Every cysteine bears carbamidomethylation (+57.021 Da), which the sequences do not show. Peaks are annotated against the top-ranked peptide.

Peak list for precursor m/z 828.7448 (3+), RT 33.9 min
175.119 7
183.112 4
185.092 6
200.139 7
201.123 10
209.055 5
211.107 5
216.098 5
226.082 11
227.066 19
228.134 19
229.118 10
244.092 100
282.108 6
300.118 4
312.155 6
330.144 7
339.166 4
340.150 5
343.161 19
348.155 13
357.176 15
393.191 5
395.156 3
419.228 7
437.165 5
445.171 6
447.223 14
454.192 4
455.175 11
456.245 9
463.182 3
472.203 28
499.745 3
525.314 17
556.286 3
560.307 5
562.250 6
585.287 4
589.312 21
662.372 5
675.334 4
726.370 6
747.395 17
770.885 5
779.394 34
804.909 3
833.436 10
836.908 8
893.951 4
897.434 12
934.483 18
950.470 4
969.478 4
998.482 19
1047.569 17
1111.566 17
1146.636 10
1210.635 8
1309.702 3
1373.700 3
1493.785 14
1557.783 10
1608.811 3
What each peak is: 175.119: y1; 185.092: internal PS; 200.139: internal IN-CO; 201.123: internal LD-CO; 216.098: a2; 226.082: b2-H2O; 227.066: b2-NH3; 228.134: internal IN; 229.118: internal LD; 244.092: b2; 282.108: internal DPS-H2O; 300.118: internal DPS; 330.144: internal PSY-H2O; 339.166: b3-H2O; 340.150: b3-NH3; 343.161: internal DIN; 348.155: internal PSY; 357.176: b3; 393.191: y3; 447.223: internal PSYV; 454.192: b4-H2O; 455.175: b4-NH3; 456.245: internal LDIN; 463.182: internal DPSY; 472.203: b4; 499.745: y9^2; 525.314: y5-CH4SO; 556.286: y10^2; 560.307: internal PSYVI; 585.287: b5; 589.312: y5; 662.372: y6-CH4SO; 726.370: y6; 747.395: y14-CH4SO^2; 770.885: y14-NH3^2; 779.394: y14^2; 804.909: y15-CH4SO^2; 833.436: y8-CH4SO; 836.908: y15^2; 897.434: y8; 934.483: y9-CH4SO; 950.470: y17^2; 998.482: y9; 1047.569: y10-CH4SO; 1111.566: y10; 1146.636: y11-CH4SO; 1210.635: y11; 1309.702: y12-CH4SO; 1373.700: y12; 1493.785: y14-CH4SO; 1557.783: y14; 1608.811: y15-CH4SO
Interpretation: DQLDINLDPSYVITGNHPVAM[Oxidation]R (0.99)
Mods: oxidation on M21 | Calculated monoisotopic mass: 2483.2115 Da | Error: +0.4 ppm | Intensity explained: 91% | Organism: Methanothermobacter thermautotrophicus | Order not shown by the fragments: D1-Q2, N6-L7, P9-S10, G15-N16, P18-V19, A20-M21

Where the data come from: The sample: organism: SEM1b microbial consortium (Ruminiclostridium thermocellum, Coprothermobacter proteolyticus, Methanothermobacter thermautotrophicus and others); material: cells from culture; medium: spruce cellulose medium; time: 18 h. Digestion: trypsin. Mass spectrometer Q Exactive, fragmentation HCD.